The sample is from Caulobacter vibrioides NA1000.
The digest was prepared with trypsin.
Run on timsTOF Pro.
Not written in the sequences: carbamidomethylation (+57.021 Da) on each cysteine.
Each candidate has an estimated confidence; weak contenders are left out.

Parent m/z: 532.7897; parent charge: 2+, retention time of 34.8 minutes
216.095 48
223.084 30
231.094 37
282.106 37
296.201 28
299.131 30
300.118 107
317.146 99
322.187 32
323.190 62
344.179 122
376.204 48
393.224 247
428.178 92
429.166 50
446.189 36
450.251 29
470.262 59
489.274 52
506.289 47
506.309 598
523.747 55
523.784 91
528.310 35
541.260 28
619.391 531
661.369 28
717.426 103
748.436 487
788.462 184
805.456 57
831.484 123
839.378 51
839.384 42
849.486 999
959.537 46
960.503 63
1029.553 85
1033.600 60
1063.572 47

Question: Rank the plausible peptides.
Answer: SQTEILAFR
Assignment confidence: firm

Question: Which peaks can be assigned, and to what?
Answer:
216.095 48 b2
223.084 30 ?
231.094 37 ?
282.106 37 ?
296.201 28 ?
299.131 30 ?
300.118 107 b3-NH3
317.146 99 b3
322.187 32 y2
323.190 62 ?
344.179 122 int(TEI)
376.204 48 ?
393.224 247 y3
428.178 92 b4-H2O
429.166 50 b4-NH3
446.189 36 b4
450.251 29 ?
470.262 59 ?
489.274 52 y8²⁺
506.289 47 ?
506.309 598 y4
523.747 55 ?
523.784 91 p-H2O²⁺
528.310 35 ?
541.260 28 b5-H2O
619.391 531 y5
661.369 28 ?
717.426 103 ?
748.436 487 y6
788.462 184 ?
805.456 57 ?
831.484 123 ?
839.378 51 ?
839.384 42 ?
849.486 999 y7
959.537 46 y8-H2O
960.503 63 ?
1029.553 85 ?
1033.600 60 ?
1063.572 47 ?

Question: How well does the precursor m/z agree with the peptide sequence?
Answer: The m/z calculates to 532.7904, so the error is -1.3 ppm.